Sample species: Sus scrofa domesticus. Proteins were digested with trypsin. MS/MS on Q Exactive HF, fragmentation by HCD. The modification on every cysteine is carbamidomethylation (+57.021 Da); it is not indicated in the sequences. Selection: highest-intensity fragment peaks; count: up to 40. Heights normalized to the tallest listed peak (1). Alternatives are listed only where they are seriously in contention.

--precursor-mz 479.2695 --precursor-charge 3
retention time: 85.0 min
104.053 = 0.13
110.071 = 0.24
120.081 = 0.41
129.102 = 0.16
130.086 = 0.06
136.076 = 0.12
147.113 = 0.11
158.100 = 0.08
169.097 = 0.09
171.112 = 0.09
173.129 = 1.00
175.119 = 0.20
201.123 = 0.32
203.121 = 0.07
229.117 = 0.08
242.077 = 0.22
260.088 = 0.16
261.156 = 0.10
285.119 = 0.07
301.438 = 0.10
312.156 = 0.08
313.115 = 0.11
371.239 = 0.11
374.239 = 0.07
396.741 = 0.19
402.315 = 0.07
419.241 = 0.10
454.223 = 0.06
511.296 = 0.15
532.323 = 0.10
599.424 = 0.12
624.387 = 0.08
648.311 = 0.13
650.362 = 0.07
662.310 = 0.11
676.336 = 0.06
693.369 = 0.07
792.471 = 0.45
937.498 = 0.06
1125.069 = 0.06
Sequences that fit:
1. SLLGDSAPALHLNK: 0.99
Chemical formula: C63H106N18O20
Theoretical neutral mass: 1434.7831 Da
Backbone bonds with an ion: 7 of 13
Interpreted peaks: 173.129 -> a2 | 792.471 -> y7 | 201.123 -> b2 | 110.071 -> immonium H | 242.077 -> int(GDS-H2O) | 396.741 -> y7^2+ | 260.088 -> int(GDS) | 129.102 -> y1-H2O | 511.296 -> y4 | 147.113 -> y1 | 419.241 -> int(PALH) | 532.323 -> int(PALHL) | 261.156 -> y2 | 171.112 -> int(LG) | 169.097 -> int(AP) | 624.387 -> y5 | 374.239 -> y3 | 130.086 -> y1-NH3